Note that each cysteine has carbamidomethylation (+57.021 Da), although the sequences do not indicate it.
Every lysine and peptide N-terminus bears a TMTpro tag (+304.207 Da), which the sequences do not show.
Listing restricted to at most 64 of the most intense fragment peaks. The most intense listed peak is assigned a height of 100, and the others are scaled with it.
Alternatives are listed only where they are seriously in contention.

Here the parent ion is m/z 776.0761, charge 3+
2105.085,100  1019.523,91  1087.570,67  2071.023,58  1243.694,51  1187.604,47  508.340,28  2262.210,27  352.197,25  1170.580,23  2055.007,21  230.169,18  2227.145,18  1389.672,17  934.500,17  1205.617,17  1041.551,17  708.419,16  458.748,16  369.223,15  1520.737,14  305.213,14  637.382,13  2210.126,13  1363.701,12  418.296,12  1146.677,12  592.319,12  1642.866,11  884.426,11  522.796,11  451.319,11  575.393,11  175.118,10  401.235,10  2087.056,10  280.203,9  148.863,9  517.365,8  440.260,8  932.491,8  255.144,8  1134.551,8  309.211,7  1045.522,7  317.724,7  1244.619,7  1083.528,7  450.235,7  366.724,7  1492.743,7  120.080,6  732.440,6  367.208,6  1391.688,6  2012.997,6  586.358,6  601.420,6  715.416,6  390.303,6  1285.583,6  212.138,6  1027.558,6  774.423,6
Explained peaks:
175.118 y1
255.144 y2-NH3
305.213 whole tag
352.197 y3-NH3
369.223 y3
390.303 a1
418.296 b1
440.260 y4
517.365 b2
1083.528 y11
1243.694 b9
ID: IVAERPGTN[Deamidated]STGP[Oxidation]GPMAPPR 40%; else IVAERPGTN[Deamidated]STGPGPM[Oxidation]APPR 35%; else IVAERPGTN[Deamidated]STGPGP[Oxidation]MAPPR 5%
The fragments leave the site open.
Measured neutral mass: 2325.206 Da

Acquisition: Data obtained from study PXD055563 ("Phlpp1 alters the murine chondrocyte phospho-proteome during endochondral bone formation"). Sample origin: Mus musculus. Experimental condition: material: chondrocytes; extract: total protein (unenriched); fraction: 11. The sample was digested using trypsin. Note that the instrument was Orbitrap Fusion Lumos.